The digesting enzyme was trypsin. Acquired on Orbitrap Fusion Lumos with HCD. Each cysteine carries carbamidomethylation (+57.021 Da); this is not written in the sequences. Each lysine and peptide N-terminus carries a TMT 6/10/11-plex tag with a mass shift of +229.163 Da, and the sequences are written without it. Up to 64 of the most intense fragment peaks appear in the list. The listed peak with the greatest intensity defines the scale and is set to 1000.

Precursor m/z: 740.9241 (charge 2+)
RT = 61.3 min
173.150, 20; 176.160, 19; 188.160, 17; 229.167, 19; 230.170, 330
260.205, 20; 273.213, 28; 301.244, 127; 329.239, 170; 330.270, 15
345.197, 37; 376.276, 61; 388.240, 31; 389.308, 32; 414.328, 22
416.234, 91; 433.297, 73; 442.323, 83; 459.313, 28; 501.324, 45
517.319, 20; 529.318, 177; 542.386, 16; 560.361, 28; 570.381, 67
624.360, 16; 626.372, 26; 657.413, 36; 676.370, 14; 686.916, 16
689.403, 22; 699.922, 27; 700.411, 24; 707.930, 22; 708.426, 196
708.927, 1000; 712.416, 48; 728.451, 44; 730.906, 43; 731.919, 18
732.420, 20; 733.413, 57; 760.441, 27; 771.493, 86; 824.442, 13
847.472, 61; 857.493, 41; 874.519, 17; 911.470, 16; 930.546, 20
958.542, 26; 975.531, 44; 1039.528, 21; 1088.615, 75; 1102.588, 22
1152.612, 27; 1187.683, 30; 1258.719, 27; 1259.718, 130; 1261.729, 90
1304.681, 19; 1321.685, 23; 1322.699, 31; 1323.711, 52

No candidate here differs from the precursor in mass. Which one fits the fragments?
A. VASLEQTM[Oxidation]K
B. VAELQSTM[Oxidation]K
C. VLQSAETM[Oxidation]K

C: VLQSAETM[Oxidation]K. Matched b and y fragment ions: 6 for A, 7 for B and 13 for C.

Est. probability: 99%
Fragment matches:
cleaved tag	230.17
a1	301.24
b1	329.24
y1	376.28
a2	414.33
b2	442.32
y2-CH4SO	459.31
a3	542.39
y3-CH4SO	560.36
b3	570.38
y3	624.36
b4	657.41
y4-CH4SO	689.40
parent-CH4SO 2+	708.93
b5	728.45
parent-H2O 2+	731.92
parent-NH3 2+	732.42
y5-CH4SO	760.44
y5	824.44
y6-CH4SO	847.47
b6	857.49
y6	911.47
a7	930.55
b7	958.54
y7-CH4SO	975.53
y7	1039.53
y8-CH4SO	1088.62
y8	1152.61